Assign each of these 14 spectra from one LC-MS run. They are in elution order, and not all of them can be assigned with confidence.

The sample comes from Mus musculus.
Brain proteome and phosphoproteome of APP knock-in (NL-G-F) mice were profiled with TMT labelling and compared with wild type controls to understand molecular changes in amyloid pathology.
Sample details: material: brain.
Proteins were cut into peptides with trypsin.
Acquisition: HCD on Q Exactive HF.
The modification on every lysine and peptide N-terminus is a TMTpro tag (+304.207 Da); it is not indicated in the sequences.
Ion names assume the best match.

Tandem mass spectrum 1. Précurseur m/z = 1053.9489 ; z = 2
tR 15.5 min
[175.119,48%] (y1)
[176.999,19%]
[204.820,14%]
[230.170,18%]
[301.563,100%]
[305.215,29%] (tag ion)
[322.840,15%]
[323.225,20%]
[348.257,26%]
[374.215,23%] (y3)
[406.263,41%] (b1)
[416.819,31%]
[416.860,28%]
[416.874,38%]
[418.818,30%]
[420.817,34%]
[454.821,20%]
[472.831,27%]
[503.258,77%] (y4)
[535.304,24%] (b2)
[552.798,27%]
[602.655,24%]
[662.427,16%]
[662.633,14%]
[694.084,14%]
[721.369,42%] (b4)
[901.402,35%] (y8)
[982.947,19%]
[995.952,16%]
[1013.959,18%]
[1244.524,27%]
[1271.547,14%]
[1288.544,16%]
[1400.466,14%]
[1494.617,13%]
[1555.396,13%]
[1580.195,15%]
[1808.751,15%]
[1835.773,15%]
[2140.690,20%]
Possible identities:
1. TEADS(+79.97)TSEGPEDEAQR isolated at M+1 (low, 50%)
2. TEADST(+79.97)SEGPEDEAQR isolated at M+1 (very low, 20%)
3. TEADSTS(+79.97)EGPEDEAQR isolated at M+1 (very low, 15%)
Same sequence; the site is what is uncertain.
Neutral mass: 2105.883 Da (M+1 peak)

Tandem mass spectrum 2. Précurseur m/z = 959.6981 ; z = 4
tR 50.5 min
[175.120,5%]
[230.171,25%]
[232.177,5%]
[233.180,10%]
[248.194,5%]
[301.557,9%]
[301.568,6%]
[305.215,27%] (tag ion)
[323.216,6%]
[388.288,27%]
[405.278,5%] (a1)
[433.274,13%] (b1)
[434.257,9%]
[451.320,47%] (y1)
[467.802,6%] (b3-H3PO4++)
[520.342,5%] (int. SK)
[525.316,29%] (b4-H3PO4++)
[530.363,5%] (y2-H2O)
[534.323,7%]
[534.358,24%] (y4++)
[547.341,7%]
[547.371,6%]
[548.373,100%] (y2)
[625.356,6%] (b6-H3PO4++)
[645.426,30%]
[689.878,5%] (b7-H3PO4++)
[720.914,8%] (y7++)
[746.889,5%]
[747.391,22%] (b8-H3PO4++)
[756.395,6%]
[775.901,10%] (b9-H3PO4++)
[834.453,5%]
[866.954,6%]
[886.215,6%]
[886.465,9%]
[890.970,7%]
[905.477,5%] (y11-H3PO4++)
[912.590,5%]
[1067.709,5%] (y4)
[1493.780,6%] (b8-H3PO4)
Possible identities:
1. QKS(+79.97)DAEEDGVT(+79.97)GS(+79.97)QDEEDSKPK (high, 98%)
Mods: phosphorylation on S3, phosphorylation on T11 and phosphorylation on S13 | Matched intensity: 62% | Bond coverage: 5 of 21 | Neutral mass: 3834.763 Da

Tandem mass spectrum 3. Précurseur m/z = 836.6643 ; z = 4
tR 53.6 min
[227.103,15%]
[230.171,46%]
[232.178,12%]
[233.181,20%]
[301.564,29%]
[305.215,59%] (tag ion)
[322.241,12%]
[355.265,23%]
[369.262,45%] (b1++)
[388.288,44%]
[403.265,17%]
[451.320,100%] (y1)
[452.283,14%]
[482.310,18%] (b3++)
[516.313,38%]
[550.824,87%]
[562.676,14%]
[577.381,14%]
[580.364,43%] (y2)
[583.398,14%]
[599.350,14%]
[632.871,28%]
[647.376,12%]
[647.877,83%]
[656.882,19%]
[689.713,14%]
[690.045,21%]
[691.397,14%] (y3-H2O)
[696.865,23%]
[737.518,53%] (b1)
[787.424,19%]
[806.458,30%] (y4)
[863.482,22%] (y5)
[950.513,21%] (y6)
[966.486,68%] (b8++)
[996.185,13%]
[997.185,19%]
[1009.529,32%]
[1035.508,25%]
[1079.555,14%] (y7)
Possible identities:
1. KPES(+79.97)S(+79.97)KDSSEDESGPEEK isolated at M+2 (very low, 20%)
2. KPESS(+79.97)KDS(+79.97)SEDESGPEEK isolated at M+2 (very low, 20%)
3. KPES(+79.97)SKDS(+79.97)SEDESGPEEK isolated at M+2 (very low, 20%)
4. KPESSKDS(+79.97)S(+79.97)EDESGPEEK isolated at M+2 (very low, 15%)
Same sequence; the site is what is uncertain.
Neutral mass: 3342.628 Da (M+2 peak)

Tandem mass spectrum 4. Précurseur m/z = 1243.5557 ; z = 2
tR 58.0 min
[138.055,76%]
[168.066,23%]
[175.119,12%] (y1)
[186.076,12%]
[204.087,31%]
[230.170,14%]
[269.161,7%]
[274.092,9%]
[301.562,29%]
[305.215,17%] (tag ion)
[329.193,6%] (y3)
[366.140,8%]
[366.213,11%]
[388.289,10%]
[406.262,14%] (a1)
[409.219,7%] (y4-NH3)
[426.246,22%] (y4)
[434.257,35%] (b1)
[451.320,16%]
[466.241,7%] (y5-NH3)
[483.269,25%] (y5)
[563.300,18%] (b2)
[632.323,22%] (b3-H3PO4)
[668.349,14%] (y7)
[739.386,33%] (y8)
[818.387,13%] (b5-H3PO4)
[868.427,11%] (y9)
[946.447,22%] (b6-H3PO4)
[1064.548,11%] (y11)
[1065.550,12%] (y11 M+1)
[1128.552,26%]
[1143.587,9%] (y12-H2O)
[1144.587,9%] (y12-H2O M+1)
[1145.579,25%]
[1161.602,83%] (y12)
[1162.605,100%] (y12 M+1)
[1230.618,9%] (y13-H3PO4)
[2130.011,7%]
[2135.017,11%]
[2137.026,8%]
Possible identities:
1. EES(+79.97)GEQLS(+79.97)PPVEAGQGPPGR isolated at M+1 (high, 99%)
Mods: phosphorylation on S3 and phosphorylation on S8 | Matched intensity: 61% | Bond coverage: 11 of 19 | Neutral mass: 2485.097 Da (M+1 peak)

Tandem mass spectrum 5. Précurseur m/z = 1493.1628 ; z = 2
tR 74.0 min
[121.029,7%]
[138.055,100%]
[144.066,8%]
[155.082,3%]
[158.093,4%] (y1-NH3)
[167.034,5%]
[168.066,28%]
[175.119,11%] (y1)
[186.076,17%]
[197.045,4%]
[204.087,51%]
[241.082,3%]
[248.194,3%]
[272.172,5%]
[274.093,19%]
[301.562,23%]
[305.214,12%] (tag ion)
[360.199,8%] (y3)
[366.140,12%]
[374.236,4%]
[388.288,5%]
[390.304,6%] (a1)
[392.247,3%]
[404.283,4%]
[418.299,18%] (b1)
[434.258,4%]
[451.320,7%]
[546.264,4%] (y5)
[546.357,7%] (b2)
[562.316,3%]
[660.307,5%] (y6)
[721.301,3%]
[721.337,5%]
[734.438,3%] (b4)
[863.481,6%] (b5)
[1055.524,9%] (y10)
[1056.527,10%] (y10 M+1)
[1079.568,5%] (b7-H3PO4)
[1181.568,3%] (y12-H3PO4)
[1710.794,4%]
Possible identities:
1. LQSTEFS(+79.97)PSGSEAGS(+79.97)PGLQNGEGQR isolated at M+1 (medium, 70%)
2. LQSTEFSPSGS(+79.97)EAGS(+79.97)PGLQNGEGQR isolated at M+1 (very low, 5%)
3. LQSTEFSPS(+79.97)GSEAGS(+79.97)PGLQNGEGQR isolated at M+1 (very low, 5%)
Same sequence; the site is what is uncertain.
Neutral mass: 2984.311 Da (M+1 peak)

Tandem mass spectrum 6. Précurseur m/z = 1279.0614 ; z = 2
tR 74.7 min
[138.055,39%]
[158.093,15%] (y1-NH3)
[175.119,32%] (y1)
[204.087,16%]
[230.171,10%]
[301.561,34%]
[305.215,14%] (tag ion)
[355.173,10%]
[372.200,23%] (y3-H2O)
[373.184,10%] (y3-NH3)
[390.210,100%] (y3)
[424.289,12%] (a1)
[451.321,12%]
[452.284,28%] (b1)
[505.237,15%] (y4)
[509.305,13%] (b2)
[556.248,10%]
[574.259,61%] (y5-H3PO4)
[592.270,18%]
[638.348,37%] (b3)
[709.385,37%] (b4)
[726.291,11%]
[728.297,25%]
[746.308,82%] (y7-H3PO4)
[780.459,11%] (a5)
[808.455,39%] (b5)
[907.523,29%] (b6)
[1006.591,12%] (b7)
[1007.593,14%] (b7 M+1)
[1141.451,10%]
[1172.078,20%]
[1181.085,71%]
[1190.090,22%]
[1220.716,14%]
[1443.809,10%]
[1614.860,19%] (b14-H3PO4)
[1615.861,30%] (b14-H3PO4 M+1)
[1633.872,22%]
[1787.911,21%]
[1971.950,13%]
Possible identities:
1. FGEAVVVGRPGS(+79.97)GDGDS(+79.97)DQSR isolated at M+1 (high, 99%)
Mods: phosphorylation on S12 and phosphorylation on S17 | Matched intensity: 62% | Bond coverage: 10 of 20 | Neutral mass: 2556.108 Da (M+1 peak)

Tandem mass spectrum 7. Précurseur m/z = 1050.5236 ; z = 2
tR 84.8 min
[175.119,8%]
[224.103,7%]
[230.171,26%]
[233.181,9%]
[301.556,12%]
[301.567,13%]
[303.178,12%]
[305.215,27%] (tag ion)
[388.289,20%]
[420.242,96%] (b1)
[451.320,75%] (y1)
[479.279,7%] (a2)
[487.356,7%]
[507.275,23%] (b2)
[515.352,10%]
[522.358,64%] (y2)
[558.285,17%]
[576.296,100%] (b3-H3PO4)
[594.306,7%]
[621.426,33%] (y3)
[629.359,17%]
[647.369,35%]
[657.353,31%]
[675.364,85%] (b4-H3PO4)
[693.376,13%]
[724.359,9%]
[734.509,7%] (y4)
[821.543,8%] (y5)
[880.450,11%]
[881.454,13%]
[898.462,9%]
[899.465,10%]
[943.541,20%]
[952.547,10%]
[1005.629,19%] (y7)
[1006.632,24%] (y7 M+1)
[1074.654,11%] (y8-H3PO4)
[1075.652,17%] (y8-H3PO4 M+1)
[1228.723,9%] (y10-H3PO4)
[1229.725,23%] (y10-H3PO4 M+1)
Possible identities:
1. DSS(+79.97)VPGS(+79.97)PSSIVAK isolated at M+1 (fairly high, 95%)
Mods: phosphorylation on S3 and phosphorylation on S7 | Matched intensity: 66% | Bond coverage: 8 of 13 | Neutral mass: 2099.033 Da (M+1 peak)

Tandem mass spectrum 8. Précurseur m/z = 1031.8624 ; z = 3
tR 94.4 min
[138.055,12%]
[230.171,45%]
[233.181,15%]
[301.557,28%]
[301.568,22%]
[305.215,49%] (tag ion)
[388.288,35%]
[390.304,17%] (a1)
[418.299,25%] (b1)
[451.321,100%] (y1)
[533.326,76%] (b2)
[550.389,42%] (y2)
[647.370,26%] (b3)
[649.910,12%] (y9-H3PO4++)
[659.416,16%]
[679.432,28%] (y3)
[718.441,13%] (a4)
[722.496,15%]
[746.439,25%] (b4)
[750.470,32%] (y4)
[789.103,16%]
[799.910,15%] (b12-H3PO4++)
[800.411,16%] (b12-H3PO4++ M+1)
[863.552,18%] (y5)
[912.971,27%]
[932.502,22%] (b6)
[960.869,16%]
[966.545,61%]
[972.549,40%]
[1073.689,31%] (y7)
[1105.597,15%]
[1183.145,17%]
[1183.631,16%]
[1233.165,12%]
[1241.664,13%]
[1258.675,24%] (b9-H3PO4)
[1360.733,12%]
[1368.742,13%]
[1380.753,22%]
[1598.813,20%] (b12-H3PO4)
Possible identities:
1. LDNVGETRS(+79.97)PQDRS(+79.97)PILAEVK isolated at M+1 (fairly high, 85%)
2. LDNVGET(+79.97)RSPQDRS(+79.97)PILAEVK isolated at M+1 (very low, 10%)
Same sequence; the site is what is uncertain.
Mods: phosphorylation on S9 and phosphorylation on S14 | Matched intensity: 56% | Bond coverage: 11 of 20 | Neutral mass: 3092.565 Da (M+1 peak)

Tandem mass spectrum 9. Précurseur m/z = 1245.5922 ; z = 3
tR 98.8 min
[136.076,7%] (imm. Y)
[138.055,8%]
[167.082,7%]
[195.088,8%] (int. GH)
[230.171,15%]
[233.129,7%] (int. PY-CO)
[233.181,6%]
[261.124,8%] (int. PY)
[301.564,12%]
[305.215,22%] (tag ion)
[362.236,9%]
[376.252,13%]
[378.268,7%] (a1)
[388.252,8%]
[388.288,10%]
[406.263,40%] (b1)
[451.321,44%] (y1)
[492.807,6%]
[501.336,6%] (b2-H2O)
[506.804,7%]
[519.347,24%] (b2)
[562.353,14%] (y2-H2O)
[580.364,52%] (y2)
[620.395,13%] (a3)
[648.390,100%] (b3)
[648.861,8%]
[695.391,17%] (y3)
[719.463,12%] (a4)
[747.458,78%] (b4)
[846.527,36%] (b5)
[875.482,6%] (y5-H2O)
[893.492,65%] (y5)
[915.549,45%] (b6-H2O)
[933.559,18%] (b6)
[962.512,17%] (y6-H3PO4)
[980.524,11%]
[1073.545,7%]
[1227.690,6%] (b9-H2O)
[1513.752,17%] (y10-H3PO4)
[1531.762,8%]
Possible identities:
1. TLEVVSPSQSVTGSAGHT(+79.97)PYYQS(+79.97)PTDEK isolated at M+1 (very low, 30%)
2. TLEVVSPS(+79.97)QSVTGSAGHTPYYQS(+79.97)PTDEK isolated at M+1 (very low, 15%)
3. TLEVVSPS(+79.97)QSVTGSAGHT(+79.97)PYYQSPTDEK isolated at M+1 (very low, 5%)
4. TLEVVSPSQS(+79.97)VTGSAGHTPYYQS(+79.97)PTDEK isolated at M+1 (very low, 5%)
Same sequence; the site is what is uncertain.
Neutral mass: 3733.755 Da (M+1 peak)

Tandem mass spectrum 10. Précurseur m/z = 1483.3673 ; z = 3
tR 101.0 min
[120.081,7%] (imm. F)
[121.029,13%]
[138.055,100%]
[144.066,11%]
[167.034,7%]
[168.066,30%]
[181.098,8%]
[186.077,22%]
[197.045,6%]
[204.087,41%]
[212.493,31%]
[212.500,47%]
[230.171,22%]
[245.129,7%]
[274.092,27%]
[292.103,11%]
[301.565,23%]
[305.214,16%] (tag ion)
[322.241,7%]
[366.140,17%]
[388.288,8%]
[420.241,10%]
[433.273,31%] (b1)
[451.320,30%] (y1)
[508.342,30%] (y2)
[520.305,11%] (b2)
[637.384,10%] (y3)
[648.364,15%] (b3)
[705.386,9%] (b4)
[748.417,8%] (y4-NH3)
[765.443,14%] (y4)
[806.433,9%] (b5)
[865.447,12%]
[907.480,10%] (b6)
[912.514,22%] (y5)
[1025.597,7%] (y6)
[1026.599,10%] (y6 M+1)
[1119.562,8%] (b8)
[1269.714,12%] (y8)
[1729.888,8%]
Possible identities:
1. QSQGTTPDTT(+79.97)PARTPTEEGT(+79.97)PTSEQNPFLFQEGK isolated at M+2 (very low, 15%)
2. QSQGTTPDTT(+79.97)PART(+79.97)PTEEGTPTSEQNPFLFQEGK isolated at M+2 (very low, 15%)
3. QSQGTTPDTTPART(+79.97)PTEEGT(+79.97)PTSEQNPFLFQEGK isolated at M+2 (very low, 5%)
4. QSQGTTPDT(+79.97)TPARTPTEEGT(+79.97)PTSEQNPFLFQEGK isolated at M+2 (very low, 5%)
Same sequence; the site is what is uncertain.
Neutral mass: 4447.080 Da (M+2 peak)

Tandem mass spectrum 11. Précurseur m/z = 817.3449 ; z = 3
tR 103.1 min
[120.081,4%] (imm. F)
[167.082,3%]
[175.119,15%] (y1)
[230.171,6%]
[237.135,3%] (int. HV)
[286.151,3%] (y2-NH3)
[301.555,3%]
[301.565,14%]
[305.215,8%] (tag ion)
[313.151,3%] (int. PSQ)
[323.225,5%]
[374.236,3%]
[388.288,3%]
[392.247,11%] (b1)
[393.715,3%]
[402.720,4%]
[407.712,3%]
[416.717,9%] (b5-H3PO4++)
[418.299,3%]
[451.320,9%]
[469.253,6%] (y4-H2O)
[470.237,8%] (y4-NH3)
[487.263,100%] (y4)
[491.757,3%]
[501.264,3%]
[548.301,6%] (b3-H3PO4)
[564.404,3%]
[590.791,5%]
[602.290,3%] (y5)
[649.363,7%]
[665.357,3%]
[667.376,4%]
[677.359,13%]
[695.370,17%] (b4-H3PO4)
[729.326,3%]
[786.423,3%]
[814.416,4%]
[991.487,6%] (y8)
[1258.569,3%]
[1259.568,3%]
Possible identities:
1. SSS(+79.97)FHVS(+79.97)M(+15.99)DFLEDPSQR isolated at M+1 (medium, 65%)
2. SS(+79.97)SFHVS(+79.97)M(+15.99)DFLEDPSQR isolated at M+1 (very low, 30%)
Same sequence; the site is what is uncertain.
Neutral mass: 2449.013 Da (M+1 peak)

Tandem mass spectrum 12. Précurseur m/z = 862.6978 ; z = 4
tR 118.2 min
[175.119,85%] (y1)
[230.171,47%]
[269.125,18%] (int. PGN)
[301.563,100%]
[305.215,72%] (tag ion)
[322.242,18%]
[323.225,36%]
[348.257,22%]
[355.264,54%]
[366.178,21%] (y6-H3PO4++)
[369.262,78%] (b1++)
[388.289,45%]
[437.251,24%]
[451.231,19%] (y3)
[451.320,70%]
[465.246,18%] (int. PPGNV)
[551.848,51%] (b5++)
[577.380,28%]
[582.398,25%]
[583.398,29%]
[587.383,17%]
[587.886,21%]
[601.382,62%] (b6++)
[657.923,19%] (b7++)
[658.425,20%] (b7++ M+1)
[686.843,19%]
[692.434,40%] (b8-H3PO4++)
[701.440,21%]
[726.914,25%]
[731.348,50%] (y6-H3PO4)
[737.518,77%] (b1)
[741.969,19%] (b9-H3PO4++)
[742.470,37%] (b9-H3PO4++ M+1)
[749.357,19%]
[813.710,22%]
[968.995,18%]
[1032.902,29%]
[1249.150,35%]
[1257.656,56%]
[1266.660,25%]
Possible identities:
1. KPPGNVIS(+79.97)VIQHTNSLSRPNS(+79.97)FER isolated at M+2 (very low, 30%)
2. KPPGNVISVIQHTNS(+79.97)LSRPNS(+79.97)FER isolated at M+2 (very low, 15%)
3. KPPGNVISVIQHTNSLS(+79.97)RPNS(+79.97)FER isolated at M+2 (very low, 15%)
4. KPPGNVISVIQHT(+79.97)NSLSRPNS(+79.97)FER isolated at M+2 (very low, 10%)
Same sequence; the site is what is uncertain.
Neutral mass: 3446.762 Da (M+2 peak)

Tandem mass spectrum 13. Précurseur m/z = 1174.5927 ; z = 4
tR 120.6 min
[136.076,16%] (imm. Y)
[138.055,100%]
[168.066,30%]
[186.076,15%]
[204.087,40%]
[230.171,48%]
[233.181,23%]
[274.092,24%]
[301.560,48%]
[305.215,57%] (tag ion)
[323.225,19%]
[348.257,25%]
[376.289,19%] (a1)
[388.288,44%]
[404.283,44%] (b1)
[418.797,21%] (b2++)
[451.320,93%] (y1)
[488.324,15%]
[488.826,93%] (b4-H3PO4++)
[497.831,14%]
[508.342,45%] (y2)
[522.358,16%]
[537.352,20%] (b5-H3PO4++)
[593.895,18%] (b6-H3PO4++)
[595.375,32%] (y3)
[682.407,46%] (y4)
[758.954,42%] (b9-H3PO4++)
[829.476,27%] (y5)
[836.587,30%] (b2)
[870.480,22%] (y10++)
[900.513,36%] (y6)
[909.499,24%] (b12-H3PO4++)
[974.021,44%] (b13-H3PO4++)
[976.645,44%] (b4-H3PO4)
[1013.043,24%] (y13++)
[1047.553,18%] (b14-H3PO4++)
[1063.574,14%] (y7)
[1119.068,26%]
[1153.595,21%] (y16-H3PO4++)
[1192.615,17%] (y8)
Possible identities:
1. VKAS(+79.97)PITNDGEDEFVPS(+79.97)DGLDKDEYAFSSGK isolated at M+1 (fairly high, 90%)
Mods: phosphorylation on S4 and phosphorylation on S17 | Matched intensity: 64% | Bond coverage: 12 of 30 | Neutral mass: 4694.342 Da (M+1 peak)

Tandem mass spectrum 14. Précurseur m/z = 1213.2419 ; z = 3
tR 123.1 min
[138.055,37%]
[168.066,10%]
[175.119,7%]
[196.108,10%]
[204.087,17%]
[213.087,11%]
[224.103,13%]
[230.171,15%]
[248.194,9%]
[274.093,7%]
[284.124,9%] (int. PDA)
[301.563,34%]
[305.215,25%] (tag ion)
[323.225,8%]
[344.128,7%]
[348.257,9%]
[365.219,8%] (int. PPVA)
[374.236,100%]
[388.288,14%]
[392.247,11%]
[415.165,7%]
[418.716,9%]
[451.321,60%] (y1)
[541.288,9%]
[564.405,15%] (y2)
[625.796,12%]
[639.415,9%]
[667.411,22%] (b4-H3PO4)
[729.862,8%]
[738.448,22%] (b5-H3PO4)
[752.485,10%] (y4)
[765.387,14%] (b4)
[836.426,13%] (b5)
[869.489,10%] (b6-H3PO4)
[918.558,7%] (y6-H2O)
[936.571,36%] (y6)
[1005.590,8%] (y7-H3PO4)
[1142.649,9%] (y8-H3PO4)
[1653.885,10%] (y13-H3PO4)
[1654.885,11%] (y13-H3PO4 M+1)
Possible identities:
1. S(+79.97)PPVAMETASTGMAAVPDALDHS(+79.97)PSSTLK isolated at M+1 (fairly high, 90%)
Mods: phosphorylation on S1 and phosphorylation on S23 | Matched intensity: 44% | Bond coverage: 6 of 28 | Neutral mass: 3636.704 Da (M+1 peak)